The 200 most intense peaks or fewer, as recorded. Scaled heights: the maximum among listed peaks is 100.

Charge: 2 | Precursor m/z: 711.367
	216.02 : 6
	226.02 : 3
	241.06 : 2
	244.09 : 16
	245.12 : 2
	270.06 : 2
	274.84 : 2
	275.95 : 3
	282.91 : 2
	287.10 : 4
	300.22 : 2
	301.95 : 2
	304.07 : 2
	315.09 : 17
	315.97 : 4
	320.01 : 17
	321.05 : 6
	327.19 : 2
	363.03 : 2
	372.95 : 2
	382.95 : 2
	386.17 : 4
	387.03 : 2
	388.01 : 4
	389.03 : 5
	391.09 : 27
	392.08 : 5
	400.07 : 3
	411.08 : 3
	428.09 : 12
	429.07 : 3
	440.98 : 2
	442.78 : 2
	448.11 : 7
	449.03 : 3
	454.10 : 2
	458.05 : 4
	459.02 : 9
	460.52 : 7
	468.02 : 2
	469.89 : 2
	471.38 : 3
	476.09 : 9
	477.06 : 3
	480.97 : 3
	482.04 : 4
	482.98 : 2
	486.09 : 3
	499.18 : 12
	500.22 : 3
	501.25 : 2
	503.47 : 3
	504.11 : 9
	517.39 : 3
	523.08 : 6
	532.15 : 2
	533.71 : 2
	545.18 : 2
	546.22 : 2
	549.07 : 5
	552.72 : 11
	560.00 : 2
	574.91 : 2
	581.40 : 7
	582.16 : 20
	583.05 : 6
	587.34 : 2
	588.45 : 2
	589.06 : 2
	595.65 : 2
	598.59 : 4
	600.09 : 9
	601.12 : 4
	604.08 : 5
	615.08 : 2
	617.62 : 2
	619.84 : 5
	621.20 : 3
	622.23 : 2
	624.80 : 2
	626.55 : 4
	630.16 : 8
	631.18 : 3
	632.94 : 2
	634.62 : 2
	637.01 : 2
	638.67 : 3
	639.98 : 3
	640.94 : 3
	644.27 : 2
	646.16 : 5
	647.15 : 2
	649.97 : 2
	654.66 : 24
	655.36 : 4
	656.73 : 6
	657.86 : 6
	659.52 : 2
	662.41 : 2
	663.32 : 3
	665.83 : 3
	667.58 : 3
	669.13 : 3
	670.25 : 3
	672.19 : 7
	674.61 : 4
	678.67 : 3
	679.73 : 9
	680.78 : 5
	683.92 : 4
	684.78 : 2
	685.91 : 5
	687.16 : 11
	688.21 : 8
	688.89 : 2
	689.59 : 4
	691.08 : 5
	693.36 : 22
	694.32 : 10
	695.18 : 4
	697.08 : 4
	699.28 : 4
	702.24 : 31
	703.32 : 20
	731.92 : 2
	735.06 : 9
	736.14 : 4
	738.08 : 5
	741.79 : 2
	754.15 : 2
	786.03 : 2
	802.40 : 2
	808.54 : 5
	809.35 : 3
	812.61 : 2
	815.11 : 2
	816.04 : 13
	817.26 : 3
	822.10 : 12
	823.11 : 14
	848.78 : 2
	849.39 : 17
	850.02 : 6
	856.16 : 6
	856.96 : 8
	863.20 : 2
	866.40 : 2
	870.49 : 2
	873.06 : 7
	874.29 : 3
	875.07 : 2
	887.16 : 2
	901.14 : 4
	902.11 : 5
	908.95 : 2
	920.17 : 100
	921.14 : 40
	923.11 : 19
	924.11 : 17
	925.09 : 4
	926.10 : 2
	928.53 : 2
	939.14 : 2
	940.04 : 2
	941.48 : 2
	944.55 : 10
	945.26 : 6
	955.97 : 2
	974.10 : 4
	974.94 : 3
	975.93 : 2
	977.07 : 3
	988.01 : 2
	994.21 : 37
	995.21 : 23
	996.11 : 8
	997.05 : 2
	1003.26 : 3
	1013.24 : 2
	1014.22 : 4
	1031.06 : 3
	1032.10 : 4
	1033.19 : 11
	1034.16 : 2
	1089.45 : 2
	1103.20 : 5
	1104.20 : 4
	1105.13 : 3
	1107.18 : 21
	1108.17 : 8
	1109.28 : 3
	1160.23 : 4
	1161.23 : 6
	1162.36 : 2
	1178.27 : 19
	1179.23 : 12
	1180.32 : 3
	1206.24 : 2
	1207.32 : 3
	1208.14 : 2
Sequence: TNVIATSDATGFPK
Confidence in the match: high
Modifications: none
Elemental formula: C62H100N16O22
Intensity explained: 30%
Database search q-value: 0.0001
Measured neutral mass: 1420.719 Da
Marked peaks: y2 at 244.09, b3 at 315.09, y3 at 391.09, y3 iso1 at 392.08, a4 at 400.07, b4-NH3 at 411.08, b4 at 428.09, b4 iso1 at 429.07, y4 at 448.11, b5-NH3 at 482.04, b5-NH3 iso1 at 482.98, b5 at 499.18, b5 iso1 at 500.22, y5 at 549.07, b6-H2O at 582.16, b6 at 600.09, b6 iso1 at 601.12, b7-H2O at 669.13, b7 at 687.16, p-H2O++ at 702.24, y7 at 735.06, y7 iso1 at 736.14, y8 at 822.10, y9 at 923.11, y10 at 994.21, y10 iso1 at 995.21, b11-H2O at 1013.24, y11 at 1107.18, y11 iso1 at 1108.17, b12 at 1178.27, b12 iso1 at 1179.23

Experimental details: The proteins underwent trypsin digestion. MS2 fragmentation method: CID. Fragment m/z values are accurate only to about 0.5.